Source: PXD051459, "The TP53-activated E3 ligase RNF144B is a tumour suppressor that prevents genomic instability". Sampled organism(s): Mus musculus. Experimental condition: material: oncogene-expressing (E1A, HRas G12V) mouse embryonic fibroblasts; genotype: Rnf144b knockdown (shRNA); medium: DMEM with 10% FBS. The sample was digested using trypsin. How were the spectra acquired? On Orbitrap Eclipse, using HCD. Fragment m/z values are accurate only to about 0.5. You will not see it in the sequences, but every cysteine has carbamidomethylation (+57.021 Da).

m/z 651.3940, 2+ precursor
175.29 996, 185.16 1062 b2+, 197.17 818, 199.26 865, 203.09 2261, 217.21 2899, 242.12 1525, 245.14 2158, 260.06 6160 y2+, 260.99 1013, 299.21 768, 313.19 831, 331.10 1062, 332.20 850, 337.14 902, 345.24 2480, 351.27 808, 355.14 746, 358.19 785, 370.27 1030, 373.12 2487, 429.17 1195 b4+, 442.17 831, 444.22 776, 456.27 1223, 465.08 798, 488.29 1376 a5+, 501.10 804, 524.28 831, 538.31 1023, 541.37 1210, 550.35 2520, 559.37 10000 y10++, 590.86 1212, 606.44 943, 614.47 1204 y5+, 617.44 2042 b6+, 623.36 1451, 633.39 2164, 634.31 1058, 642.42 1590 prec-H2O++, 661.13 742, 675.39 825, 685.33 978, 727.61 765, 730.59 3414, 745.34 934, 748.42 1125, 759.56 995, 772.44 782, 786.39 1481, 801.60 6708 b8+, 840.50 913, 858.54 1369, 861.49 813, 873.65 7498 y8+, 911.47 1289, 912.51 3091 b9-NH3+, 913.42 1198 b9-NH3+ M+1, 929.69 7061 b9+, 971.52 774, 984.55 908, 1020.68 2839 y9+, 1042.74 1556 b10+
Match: LAPFSTALQLLK
Match confidence: confident, 99%
Other candidates: none found
PTMs: none | Molecular formula: C62H104N14O16 | Bonds covered: 8 of 11 | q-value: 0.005 | Observed mass: 1300.773 Da | Stretches of unproven order: L1-A2, S5-T6, L11-K12